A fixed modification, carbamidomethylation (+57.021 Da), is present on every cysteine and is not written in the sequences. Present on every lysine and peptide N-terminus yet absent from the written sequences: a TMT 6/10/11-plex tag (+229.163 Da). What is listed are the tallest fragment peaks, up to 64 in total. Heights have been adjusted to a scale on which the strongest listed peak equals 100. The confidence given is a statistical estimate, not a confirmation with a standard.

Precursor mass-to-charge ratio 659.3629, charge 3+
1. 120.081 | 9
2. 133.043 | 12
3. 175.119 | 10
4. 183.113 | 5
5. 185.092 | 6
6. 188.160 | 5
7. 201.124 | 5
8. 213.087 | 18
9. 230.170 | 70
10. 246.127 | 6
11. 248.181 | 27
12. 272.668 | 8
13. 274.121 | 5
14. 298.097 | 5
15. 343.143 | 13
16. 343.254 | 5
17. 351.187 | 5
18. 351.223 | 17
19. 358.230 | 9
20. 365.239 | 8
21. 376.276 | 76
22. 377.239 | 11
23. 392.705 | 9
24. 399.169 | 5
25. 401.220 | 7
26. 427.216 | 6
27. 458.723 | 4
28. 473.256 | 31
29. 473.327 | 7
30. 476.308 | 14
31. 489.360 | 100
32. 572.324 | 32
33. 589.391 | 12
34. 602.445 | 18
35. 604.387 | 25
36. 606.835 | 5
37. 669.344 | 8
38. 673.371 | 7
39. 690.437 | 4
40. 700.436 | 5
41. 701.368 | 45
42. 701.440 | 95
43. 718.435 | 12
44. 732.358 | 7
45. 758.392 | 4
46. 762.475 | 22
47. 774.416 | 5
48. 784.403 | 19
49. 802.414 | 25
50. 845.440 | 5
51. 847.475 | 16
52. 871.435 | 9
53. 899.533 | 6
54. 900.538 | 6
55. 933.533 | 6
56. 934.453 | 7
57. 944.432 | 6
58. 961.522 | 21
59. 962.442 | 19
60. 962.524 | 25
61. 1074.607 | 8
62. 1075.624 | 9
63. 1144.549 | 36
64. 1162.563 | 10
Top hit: QDVETCLSIPDIK
Confidence in the match: confident, 99%
Modified residues: only the fixed ones
Formula: C80[13C]8H148N18[15N]2O28S
Theoretical neutral mass: 1975.0702 Da
Error: -1.7 ppm
Backbone bonds with an ion: 11 of 12
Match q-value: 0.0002
Neutral mass: 1975.067 Da
Residues whose order the peaks leave open: L7-S8
Assignments:
133.043,C(cam) immonium
183.113,LS-H2O internal
185.092,PD-CO internal
201.124,LS internal
213.087,PD internal
230.170,tag ion
246.127,CL-CO internal
274.121,CL internal
351.223,y4++
358.230,b1+
376.276,y1+
473.256,b2+
489.360,y2+
572.324,b3+
604.387,y3+
673.371,a4+
701.368,b4+
701.440,y4+
774.416,a5+
784.403,b5-H2O+
802.414,b5+
934.453,a6+
944.432,b6-H2O+
962.442,b6+
1144.549,b8-H2O+
1162.563,b8+
Probably mixed in: FVIEENLHCIIK, 3+, precursor 658.38. Ions: b2+ 476.308, b3+ 589.391, y3+ 602.445, b4+ 718.435, y4+ 762.475, b5+ 847.475, y5+ 899.533, b6+ 961.522, b7+ 1074.607

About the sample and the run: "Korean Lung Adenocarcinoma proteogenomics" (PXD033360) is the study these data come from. Taxon: Homo sapiens. Recorded for this sample: material: lung tissue; clinical group: never-smoker lung adenocarcinoma without EGFR or ALK alteration; extract: tryptic peptides, high-pH reversed-phase fraction, global proteome; fraction: 9. Protein cleavage by trypsin. The measurements used Q Exactive as the mass spectrometer and HCD for fragmentation.